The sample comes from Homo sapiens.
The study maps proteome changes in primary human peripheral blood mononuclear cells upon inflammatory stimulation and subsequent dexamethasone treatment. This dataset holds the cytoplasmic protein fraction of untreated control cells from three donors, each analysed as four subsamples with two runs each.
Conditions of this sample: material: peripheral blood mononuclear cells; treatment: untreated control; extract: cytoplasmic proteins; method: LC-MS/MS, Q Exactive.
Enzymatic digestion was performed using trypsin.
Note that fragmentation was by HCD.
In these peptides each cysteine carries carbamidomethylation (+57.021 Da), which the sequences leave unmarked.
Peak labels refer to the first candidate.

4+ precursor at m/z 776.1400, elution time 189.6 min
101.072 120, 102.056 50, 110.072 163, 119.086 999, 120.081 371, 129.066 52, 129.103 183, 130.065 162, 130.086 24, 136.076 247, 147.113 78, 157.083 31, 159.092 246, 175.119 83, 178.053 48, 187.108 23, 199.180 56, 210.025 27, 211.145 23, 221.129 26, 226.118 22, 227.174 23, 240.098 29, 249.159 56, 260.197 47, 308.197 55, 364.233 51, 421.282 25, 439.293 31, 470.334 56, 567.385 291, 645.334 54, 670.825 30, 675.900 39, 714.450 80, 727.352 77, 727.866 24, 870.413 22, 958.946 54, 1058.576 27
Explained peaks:
120.081: imm. F
567.385: y(5)
159.092: imm. W
129.103: y(1)-H2O
110.072: imm. H
101.072: imm. Q
714.450: y(6)
147.113: y(1)
727.352: b(13)^2+
470.334: y(4)
199.180: a(2)
308.197: PPL internal
364.233: b(3)
102.056: imm. E
260.197: y(2)
1058.576: y(9)
421.282: PPLL internal
130.086: y(1)-NH3
227.174: b(2)
Suggested sequence: ILHGFKDQVGEDNWQ(+0.98)QFSEQFPPLLK
Assignment confidence: 25%
Not ruled out: ILHGFKDQVGEDNWQQ(+0.98)FSEQFPPLLK (prob. 25%); ILHGFKDQ(+0.98)VGEDNWQQFSEQFPPLLK (prob. 20%); ILHGFKDQVGEDNWQQFSEQFPPLLK via the M+1 peak (prob. 5%)
Neutral mass: 3100.531 Da